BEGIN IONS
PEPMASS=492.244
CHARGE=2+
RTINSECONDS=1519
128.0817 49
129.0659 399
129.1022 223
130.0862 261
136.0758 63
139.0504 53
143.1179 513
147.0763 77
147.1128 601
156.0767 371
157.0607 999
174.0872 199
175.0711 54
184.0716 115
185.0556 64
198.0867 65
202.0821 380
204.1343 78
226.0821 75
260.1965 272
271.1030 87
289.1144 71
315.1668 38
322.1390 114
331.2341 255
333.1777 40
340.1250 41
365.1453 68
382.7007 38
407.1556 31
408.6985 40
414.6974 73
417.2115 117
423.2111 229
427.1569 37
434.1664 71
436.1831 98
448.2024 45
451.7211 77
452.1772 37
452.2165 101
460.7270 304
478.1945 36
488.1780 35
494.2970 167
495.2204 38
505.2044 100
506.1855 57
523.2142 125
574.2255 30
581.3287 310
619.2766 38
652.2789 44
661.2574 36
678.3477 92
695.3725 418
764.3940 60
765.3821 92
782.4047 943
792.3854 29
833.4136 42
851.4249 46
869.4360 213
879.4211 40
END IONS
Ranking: {"[+57.0215]-GSSNSYAIK": "leaning"}
Assignments:
mz,ion
157.0607,SS-H2O internal
782.4047,y7
147.1128,y1
695.3725,y6
202.0821,b2
581.3287,y5
260.1965,y2
130.0862,y1-NH3
331.2341,y3
129.1022,y1-H2O
869.4360,y8
174.0872,a2
494.2970,y4
184.0716,b2-H2O
322.1390,SYA internal
436.1831,NSYA internal
765.3821,y7-NH3
678.3477,y6-NH3
271.1030,b3-H2O
147.0763,SS-CO internal
289.1144,b3
365.1453,NSY internal
136.0758,imm. Y
764.3940,y7-H2O
175.0711,SS internal
851.4249,y8-H2O
382.7007,y7-H2O++
452.1772,SNSY internal

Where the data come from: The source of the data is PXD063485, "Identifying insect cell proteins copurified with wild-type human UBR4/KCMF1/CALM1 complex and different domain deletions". The sample was obtained from Trichoplusia ni. Experimental condition: strain: High Five cells; material: purified recombinant human UBR4/KCMF1/CALM1 complex with copurified insect proteins; extract: HisTrap affinity and size-exclusion purification. Proteolysis was carried out with trypsin. Acquisition details: instrument Orbitrap Exploris 480, fragmentation HCD.